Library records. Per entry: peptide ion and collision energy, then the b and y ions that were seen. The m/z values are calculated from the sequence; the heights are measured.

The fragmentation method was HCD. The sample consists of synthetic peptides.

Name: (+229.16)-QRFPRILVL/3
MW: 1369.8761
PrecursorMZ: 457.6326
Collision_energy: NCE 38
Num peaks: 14
120.081 22 immonium F
132.102 71 y1
231.170 24 y2
257.669 100 b2^2
331.203 27 b3^2
358.229 17 b1
379.729 5 b4^2
507.335 7 y8^2
514.330 24 b2
570.864 46 b7^2
613.440 2 y5
620.398 10 b8^2
710.492 27 y6
857.561 22 y7

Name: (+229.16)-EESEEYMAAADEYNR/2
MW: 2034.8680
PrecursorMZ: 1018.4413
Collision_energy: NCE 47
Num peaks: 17
175.119 79 y1
289.162 15 y2
359.213 77 b1
452.225 32 y3
488.255 60 b2
575.287 33 b3
581.268 51 y4
696.295 3 y5
704.330 58 b4
767.332 4 y6
833.373 100 b5
838.369 2 y7
909.406 3 y8
996.436 39 b6
1040.447 3 y9
1127.476 6 b7
1203.510 3 y10

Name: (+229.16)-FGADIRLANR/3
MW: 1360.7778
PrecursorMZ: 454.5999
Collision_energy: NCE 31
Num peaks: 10
175.119 4 y1
360.199 2 y3
371.738 100 y6^2
377.239 2 b1
434.260 1 b2
445.258 1 b6^2
473.283 5 y4
505.297 3 b3
594.340 2 b9^2
620.324 43 b4

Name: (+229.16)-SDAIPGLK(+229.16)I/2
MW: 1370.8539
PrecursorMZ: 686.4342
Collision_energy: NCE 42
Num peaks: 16
317.202 9 b1
378.763 1 y5^2
432.229 92 b2
489.360 21 y2
503.266 100 b3
602.444 6 y3
616.350 57 b4
620.887 4 b8^2
659.465 8 y4
713.403 2 b5
756.518 88 y5
770.425 7 b6
869.602 3 y6
883.509 4 b7
940.639 4 y7
1055.666 2 y8

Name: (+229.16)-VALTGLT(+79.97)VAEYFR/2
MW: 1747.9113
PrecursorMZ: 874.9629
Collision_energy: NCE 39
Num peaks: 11
175.119 53 y1
322.187 12 y2
329.239 100 b1
400.276 99 b2
485.251 47 y3
513.360 60 b3
614.293 10 y4
614.407 31 b4
671.429 30 b5
685.330 19 y5
784.513 12 b6

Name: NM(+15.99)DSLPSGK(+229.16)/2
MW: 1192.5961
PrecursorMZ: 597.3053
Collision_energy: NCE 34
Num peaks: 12
262.086 15 b2
309.195 3 y4^2
376.276 2 y1
377.113 8 b3
433.297 6 y2
464.145 12 b4
520.329 5 y3
577.229 2 b5
617.382 100 y4
730.466 6 y5
817.498 4 y6
932.525 5 y7

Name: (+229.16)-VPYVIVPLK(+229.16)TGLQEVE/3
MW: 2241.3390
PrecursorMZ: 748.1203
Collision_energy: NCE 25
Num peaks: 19
148.060 18 y1
247.129 14 y2
329.239 14 b1
504.230 9 y4
589.355 14 b3
671.893 77 y10^2
688.423 77 b4
721.427 18 y11^2
734.489 100 b9^2
775.383 14 y7
785.013 36 b10^2
801.507 77 b5
813.523 18 b11^2
870.065 45 b12^2
900.576 64 b6
934.095 23 b13^2
998.616 50 b14^2
1048.150 9 b15^2
1342.778 41 y10

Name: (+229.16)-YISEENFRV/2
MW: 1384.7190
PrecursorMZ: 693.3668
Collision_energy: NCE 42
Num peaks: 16
118.086 2 y1
274.187 12 y2
393.234 100 b1
421.256 11 y3
506.318 50 b2
535.299 26 y4
593.350 38 b3
634.827 6 b8^2
664.341 19 y5
722.392 60 b4
793.384 5 y6
851.435 56 b5
880.416 18 y7
965.478 36 b6
993.500 20 y8
1112.546 14 b7

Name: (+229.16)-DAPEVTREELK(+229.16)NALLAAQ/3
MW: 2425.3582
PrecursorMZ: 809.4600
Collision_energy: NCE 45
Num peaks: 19
147.076 67 y1
218.114 26 y2
289.151 2 y3
345.197 100 b1
416.234 49 b2
499.777 5 b7^2
513.287 4 b3
564.298 2 b8^2
628.820 10 b9^2
642.330 53 b4
741.398 25 b5
842.446 23 b6
863.991 17 b11^2
921.012 21 b12^2
956.531 13 b13^2
957.547 5 y15^2
998.547 3 b7
1256.632 4 b9
1369.716 3 b10

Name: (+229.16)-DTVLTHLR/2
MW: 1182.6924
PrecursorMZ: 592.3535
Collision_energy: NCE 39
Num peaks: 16
175.119 100 y1
288.203 11 y2
345.197 37 b1
425.262 10 y3
446.245 19 b2
448.756 31 b6^2
505.298 7 b7^2
526.310 7 y4
545.313 33 b3
639.394 14 y5
658.397 40 b4
738.462 9 y6
759.445 78 b5
839.510 46 y7
896.504 21 b6
1009.588 12 b7

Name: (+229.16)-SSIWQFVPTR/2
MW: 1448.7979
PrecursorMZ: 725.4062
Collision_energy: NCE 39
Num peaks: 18
175.119 99 y1
276.167 5 y2
317.202 48 b1
373.219 90 y3
404.234 73 b2
467.251 2 y7^2
472.288 22 y4
517.318 100 b3
619.356 22 y5
703.398 64 b4
747.415 20 y6
831.456 86 b5
933.494 32 y7
978.525 52 b6
1046.578 9 y8
1077.593 25 b7
1133.610 18 y9
1275.693 7 b9